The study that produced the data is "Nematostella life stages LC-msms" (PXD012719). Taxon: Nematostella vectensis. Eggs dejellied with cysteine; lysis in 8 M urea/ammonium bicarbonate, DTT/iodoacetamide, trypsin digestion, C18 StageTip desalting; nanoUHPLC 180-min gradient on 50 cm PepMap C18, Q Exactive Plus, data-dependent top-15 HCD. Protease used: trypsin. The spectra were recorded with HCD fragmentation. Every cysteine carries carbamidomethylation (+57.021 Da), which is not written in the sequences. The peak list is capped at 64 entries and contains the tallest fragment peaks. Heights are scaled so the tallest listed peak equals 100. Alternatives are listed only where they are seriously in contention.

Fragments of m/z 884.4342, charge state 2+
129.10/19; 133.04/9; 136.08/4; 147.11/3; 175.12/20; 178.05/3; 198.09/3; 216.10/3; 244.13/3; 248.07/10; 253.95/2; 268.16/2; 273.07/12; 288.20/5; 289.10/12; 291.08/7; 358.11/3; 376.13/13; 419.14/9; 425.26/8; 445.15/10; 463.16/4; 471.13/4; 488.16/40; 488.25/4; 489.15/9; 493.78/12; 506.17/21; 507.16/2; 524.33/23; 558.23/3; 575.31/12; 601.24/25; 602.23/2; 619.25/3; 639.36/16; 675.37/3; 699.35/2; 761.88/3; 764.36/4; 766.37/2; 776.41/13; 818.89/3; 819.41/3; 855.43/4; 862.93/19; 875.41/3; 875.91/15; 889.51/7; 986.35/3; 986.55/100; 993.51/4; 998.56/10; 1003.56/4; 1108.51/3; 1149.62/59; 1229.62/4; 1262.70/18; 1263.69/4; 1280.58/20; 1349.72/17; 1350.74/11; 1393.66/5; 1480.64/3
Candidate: [Carbamyl]-SCQSIYPLHDVHIR, 90%
Mods: carbamylation on the N-terminus | Elemental formula: C76H118N24O23S | Precursor mass error: +0.9 ppm | Matched intensity: 73% | Bonds covered: 13 of 13 | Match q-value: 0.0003 | Source protein: Small ribosomal subunit protein eS1 (v1g242621, A7S3J7) | Protein's organism: Nematostella vectensis
Labelled peaks: 133.04 (imm. C(cam)); 136.08 (imm. Y); 175.12 (y1+); 198.09 (int QS-H2O); 216.10 (int QS); 273.07 (b2-H2O+); 288.20 (y2+); 289.10 (int CQ); 291.08 (b2+); 358.11 (int CQS-H2O); 376.13 (int CQS); 419.14 (b3+); 425.26 (y3+); 488.16 (b4-H2O+); 493.78 (y8++); 506.17 (b4+); 524.33 (y4+); 575.31 (y9++); 601.24 (b5-H2O+); 602.23 (b5-NH3+); 619.25 (b5+); 639.36 (y5+); 675.37 (y11++); 776.41 (y6+); 819.41 (y13++); 875.91 (precursor-NH3++); 889.51 (y7+); 986.55 (y8+); 1149.62 (y9+); 1262.70 (y10+); 1349.72 (y11+); 1480.64 (b12+)